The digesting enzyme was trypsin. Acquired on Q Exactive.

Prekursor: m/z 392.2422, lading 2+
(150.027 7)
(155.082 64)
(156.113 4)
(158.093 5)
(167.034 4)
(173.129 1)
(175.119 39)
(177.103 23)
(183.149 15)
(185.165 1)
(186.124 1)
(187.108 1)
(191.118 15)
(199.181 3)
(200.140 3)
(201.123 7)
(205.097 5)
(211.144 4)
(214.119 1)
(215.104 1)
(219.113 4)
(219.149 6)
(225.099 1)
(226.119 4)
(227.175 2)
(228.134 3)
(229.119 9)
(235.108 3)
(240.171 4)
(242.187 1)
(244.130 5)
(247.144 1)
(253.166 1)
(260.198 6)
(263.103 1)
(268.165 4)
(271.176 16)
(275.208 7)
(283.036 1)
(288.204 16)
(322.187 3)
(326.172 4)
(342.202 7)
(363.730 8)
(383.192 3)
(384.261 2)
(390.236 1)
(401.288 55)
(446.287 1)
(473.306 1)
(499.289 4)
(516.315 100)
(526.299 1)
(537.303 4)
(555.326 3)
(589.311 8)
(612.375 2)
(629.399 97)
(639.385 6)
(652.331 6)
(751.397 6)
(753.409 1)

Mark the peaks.
y4 516.315, y5 629.399, b2 155.082, y3 401.288, y1 175.119, y2 288.204, y2-NH3 271.176, internal PL-CO 183.149, internal LD 229.119, y6 2+ 363.730, internal LD-CO 201.123, internal LDI 342.202, y1-NH3 158.093, b3 268.165, y4-NH3 499.289, a3 240.171, internal PL 211.144, internal PLD 326.172, internal IL-CO 199.181, b4 383.192, y3-NH3 384.261, y5-NH3 612.375, internal IL 227.175

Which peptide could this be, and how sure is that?
GPLDILR
Certainty: confident, 99%
Competing matches: n/a

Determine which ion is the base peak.
Peak m/z 516.315 -> y4: the last 4 residues (DILR), charge 1+.

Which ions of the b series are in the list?
b2, b3 and b4.